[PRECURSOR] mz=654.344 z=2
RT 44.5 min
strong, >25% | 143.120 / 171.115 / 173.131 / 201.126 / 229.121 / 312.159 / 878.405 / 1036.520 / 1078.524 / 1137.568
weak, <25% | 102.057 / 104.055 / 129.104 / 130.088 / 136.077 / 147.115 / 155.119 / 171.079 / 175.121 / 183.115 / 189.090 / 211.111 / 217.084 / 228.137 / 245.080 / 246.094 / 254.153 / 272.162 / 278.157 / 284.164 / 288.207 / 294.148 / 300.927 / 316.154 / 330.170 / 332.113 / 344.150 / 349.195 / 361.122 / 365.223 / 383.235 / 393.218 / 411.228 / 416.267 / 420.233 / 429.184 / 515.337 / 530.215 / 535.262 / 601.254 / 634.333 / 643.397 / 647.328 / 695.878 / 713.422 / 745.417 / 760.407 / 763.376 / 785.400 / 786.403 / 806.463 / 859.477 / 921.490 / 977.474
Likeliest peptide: GITDDYQVQLR
ID confidence: 0.99
Next best: -
Modified residues: none
Elemental formula: C56H90N16O20
Protein match: DNA polymerase III PolC-type (polC, A0A9Q3SYX5)
Residues: 1233-1243
Taxon: Leuconostoc gasicomitatum
Precursor neutral mass: 1306.673 Da
Peak annotations: 136.08 = immonium Y; 143.12 = a2; 171.12 = b2; 175.12 = y1; 254.15 = b3-H2O; 272.16 = b3; 288.21 = y2; 312.16 = int(ITD-H2O); 330.17 = int(ITD); 332.11 = int(TDD); 416.27 = y3; 515.34 = y4; 643.40 = y5; 806.46 = y6; 921.49 = y7; 1036.52 = y8; 1137.57 = y9

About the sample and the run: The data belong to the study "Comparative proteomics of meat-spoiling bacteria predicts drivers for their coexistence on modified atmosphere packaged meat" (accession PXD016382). The sample: material: bacterial cells; medium: meat simulation medium; time: exponential growth phase. Proteins were cut into peptides with trypsin. Instrument: Q Exactive HF-X, HCD.